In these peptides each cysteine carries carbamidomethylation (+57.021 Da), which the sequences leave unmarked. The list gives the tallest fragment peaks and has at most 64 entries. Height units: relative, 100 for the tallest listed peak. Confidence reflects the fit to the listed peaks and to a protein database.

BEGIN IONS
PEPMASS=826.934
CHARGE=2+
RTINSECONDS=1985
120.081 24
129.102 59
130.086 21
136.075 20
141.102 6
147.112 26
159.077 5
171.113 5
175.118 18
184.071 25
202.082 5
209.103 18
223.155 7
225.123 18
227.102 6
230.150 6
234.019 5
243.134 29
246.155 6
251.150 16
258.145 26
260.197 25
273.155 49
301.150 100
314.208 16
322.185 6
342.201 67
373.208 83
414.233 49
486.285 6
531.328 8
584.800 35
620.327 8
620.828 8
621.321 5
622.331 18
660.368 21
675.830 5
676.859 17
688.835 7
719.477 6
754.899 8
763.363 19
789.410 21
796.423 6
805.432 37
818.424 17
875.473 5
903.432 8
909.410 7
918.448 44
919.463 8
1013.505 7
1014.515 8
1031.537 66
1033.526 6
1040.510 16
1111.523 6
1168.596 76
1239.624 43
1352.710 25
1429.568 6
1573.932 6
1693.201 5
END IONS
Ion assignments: 147.112 = y1 +K | 260.197 = y2 +L | 531.328 = y4 +RD | 660.368 = y5 +E | 789.410 = y6 +E | 918.448 = y7 +E | 1031.537 = y8 +L | 1168.596 = y9 +H | 584.800 = y9++ | 1239.624 = y10 +A | 620.327 = y10++ | 1352.710 = y11 +L | 676.859 = y11++ | 754.899 = y13++ +GV | 202.082 = b2 +(+43.01)-TG | 301.150 = b3 +V | 414.233 = b4 +L | 622.331 = b6 +AH | 129.102 = y1-H2O | 130.086 = y1-NH3 | 1014.515 = y8-NH3 | 184.071 = b2-H2O | 688.835 = b12-NH3++ | 273.155 = a3 | 818.424 = prec-NH3++ | 209.103 = int(AH) | 223.155 = int(HL-CO) | 225.123 = int(LE-H2O) | 243.134 = int(LE) | 251.150 = int(HL) | 322.185 = int(LAH) | 620.828 = y10++ M+1
Shortlist:
1) (+43.01)-TGVLAHLEEERDLK: 99%
Mods: carbamylation on the N-terminus; Formula: C70H117N21O25; Calculated monoisotopic mass: 1651.8529 Da; Backbone bonds with an ion: 12 of 13; Protein's organism: Homo sapiens

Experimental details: Sample origin: Homo sapiens. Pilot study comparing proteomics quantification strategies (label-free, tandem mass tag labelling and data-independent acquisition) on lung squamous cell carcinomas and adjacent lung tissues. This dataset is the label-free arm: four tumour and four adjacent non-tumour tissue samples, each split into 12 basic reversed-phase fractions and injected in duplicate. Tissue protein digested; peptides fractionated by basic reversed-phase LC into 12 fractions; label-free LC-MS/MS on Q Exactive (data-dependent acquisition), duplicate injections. Sample details: material: lung tissue; clinical group: adjacent non-tumor lung; method: label-free LC-MS/MS, Q Exactive, basic reversed-phase fractionation; fraction: bRPLC fraction 06. The protease here was trypsin. The fragmentation method was HCD.